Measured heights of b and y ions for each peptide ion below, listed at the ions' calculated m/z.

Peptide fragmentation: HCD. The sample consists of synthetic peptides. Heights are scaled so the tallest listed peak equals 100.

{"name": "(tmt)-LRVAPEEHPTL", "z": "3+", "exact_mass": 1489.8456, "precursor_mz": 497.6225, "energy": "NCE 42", "mz": [512.803, 448.282, 1024.599, 233.150, 895.556, 330.202, 581.333, 250.181, 335.234, 343.254, 383.760, 669.461, 132.102, 598.424, 299.716], "intensity": [100, 60, 34, 33, 28, 20, 16, 11, 8, 8, 7, 7, 5, 3, 2], "assignment": ["b7(2+)", "b6(2+)", "b7", "y2", "b6", "y3", "b8(2+)", "b2(2+)", "b4(2+)", "b1", "b5(2+)", "b4", "y1", "b3", "b3(2+)"]}

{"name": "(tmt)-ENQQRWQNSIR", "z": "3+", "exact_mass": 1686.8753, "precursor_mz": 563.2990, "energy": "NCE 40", "mz": [175.119, 600.310, 657.331, 803.416, 601.314, 473.256, 489.278, 700.847, 617.337, 359.213, 665.342, 443.241, 729.373, 757.389, 375.235, 536.280, 1071.553, 288.203, 608.321, 480.262, 544.291, 1199.612, 1329.677, 1313.655, 885.474], "intensity": [100, 45, 41, 38, 33, 28, 26, 26, 24, 20, 19, 18, 14, 14, 12, 10, 6, 5, 5, 4, 4, 4, 4, 3, 2], "assignment": ["y1", "b7(2+)", "b8(2+)", "y6", "b3", "b2", "y4", "b9(2+)", "y5", "b1", "y10(2+)", "b5(2+)", "b4", "b10(2+)", "y3", "b6(2+)", "b6", "y2", "y9(2+)", "y7(2+)", "y8(2+)", "b7", "y10", "b8", "b5"]}

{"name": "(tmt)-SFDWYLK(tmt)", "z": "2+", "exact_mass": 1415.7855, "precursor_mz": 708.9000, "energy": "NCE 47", "mz": [579.298, 376.276, 317.202, 489.360, 765.377, 464.271, 652.423, 838.502, 928.440], "intensity": [100, 36, 35, 18, 14, 11, 9, 4, 4], "assignment": ["b3", "y1", "b1", "y2", "b4", "b2", "y3", "y4", "b5"]}

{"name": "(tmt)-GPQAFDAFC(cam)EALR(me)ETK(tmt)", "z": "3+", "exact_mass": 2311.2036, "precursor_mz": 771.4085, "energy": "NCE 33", "mz": [734.395, 845.435, 480.806, 1013.517, 606.366, 900.961, 376.276, 287.192, 916.473, 1063.541, 477.323, 865.443, 583.340, 512.303, 918.451, 791.908, 730.409, 968.975, 698.876, 1352.614], "intensity": [100, 53, 33, 27, 23, 23, 20, 19, 18, 18, 17, 15, 14, 13, 11, 10, 9, 9, 8, 7], "assignment": ["y10(2+)", "b6", "y6(2+)", "y15(2+)", "y3", "y13(2+)", "y1", "b1", "b7", "b8", "y2", "y12(2+)", "b4", "b3", "b14(2+)", "y11(2+)", "b5", "b15(2+)", "y9(2+)", "b10"]}

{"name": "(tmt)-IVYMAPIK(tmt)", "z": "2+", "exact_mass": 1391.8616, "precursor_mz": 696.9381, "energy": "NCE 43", "mz": [343.254, 376.276, 442.323, 586.413, 605.386, 736.427, 657.450, 807.464, 489.360, 788.490, 951.553, 1050.622], "intensity": [100, 65, 57, 53, 37, 19, 17, 10, 7, 5, 4, 3], "assignment": ["b1", "y1", "b2", "y3", "b3", "b4", "y4", "b5", "y2", "y5", "y6", "y7"]}